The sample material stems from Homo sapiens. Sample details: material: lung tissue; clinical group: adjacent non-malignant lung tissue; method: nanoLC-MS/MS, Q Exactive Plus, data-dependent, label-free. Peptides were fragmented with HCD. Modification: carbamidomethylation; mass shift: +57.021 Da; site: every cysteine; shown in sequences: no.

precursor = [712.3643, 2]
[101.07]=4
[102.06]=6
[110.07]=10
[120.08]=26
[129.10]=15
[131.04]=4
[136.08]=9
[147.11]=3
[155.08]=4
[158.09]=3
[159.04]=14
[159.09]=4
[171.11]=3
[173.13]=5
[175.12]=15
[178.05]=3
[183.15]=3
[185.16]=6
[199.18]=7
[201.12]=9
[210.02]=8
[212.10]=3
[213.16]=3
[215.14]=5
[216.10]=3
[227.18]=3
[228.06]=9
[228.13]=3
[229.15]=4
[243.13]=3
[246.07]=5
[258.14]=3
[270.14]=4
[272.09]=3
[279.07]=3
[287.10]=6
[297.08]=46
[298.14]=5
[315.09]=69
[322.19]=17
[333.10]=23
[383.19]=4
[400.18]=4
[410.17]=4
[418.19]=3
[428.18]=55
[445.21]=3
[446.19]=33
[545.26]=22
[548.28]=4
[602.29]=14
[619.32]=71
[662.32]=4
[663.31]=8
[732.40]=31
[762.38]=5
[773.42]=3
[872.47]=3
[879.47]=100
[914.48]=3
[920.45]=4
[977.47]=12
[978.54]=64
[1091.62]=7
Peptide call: [Carbamyl]-DSSLVFIPAEFR (confident)
Mods: carbamylation on the N-terminus
Monoisotopic mass: 1422.7143 Da
Error: -0.2 ppm
Share of listed intensity explained: 74%
Protein's organism: Homo sapiens
Precursor neutral mass: 1422.714 Da
Residues the ladder does not order: P8-E10
Fragment matches:
m/z 175.12: y1
m/z 322.19: y2
m/z 619.32: y5
m/z 732.40: y6
m/z 879.47: y7
m/z 978.54: y8
m/z 1091.62: y9
m/z 159.04: b1
m/z 246.07: b2
m/z 333.10: b3
m/z 446.19: b4
m/z 545.26: b5
m/z 158.09: y1-NH3
m/z 602.29: y5-NH3
m/z 228.06: b2-H2O
m/z 315.09: b3-H2O
m/z 428.18: b4-H2O
m/z 131.04: a1
m/z 418.19: a4
m/z 173.13: int SL-CO
m/z 185.16: int LV-CO
m/z 201.12: int SL
m/z 213.16: int LV
m/z 298.14: int PAE
m/z 445.21: int PAEF
m/z 102.06: imm E
m/z 120.08: imm F